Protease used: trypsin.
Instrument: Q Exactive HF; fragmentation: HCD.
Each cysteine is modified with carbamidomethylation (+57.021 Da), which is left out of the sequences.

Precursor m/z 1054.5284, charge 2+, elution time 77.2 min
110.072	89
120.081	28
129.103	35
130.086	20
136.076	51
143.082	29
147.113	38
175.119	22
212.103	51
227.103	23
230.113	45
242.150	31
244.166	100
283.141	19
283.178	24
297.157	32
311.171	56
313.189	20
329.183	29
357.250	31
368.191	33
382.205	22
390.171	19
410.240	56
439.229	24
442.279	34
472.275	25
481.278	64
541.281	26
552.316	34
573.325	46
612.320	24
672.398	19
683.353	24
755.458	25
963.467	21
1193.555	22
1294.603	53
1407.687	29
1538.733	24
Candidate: AASVAGLMITTECMVTDLPK
Est. probability: 0.99
Modifications: only the fixed ones | Precursor mass error: +2.8 ppm | Matched intensity: 58% | Cleavages seen: 14 of 19 | Measured neutral mass: 2107.042 Da | Cleavage: one end was not made by the enzyme | Order not shown by the fragments: A5-L7, T11-E12, C13-M14
Peak annotations:
147.11,y1+
244.17,y2+
357.25,y3+
472.28,y4+
573.33,y5+
672.40,y6+
963.47,y8+
1193.56,y10+
1294.60,y11+
1407.69,y12+
1538.73,y13+
143.08,b2+
230.11,b3+
329.18,b4+
129.10,y1-H2O+
130.09,y1-NH3+
212.10,b3-H2O+
311.17,b4-H2O+
382.21,b5-H2O+
439.23,b6-H2O+
552.32,b7-H2O+
683.35,b8-H2O+
242.15,internal-AGL